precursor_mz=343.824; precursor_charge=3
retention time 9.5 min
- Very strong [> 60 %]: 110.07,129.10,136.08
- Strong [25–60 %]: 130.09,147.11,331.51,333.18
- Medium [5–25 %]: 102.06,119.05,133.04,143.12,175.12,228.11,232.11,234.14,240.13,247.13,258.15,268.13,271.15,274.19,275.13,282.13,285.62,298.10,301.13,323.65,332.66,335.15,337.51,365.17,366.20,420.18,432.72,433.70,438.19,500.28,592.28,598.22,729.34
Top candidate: YHHC[Carbamidomethyl]VGEK
Confidence: 99%
Mods: carbamidomethylation on C4 | Calculated mass: 1028.4498 Da | Share of listed intensity explained: 65% | Bond coverage: 6 of 7 | Taxon: Homo sapiens | Precursor neutral mass: 1028.450 Da | Order taken from the database: G6-E7
Fragment matches:
136.08,imm. Y
129.10,y1-18
110.07,imm. H
130.09,y1-17
147.11,y1
333.18,y3
133.04,imm. C(cam)
301.13,b2
365.17,y6^2
433.70,y7^2
438.19,b3
275.13,internal-HH
102.06,imm. E
729.34,y6
592.28,y5
420.18,b3-18
258.15,y2-18
247.13,internal-HH-28
598.22,b4
298.10,internal-HC[Carbamidomethyl]

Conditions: Sampled organism(s): Homo sapiens. Digestion enzyme: trypsin. Fragmentation by HCD.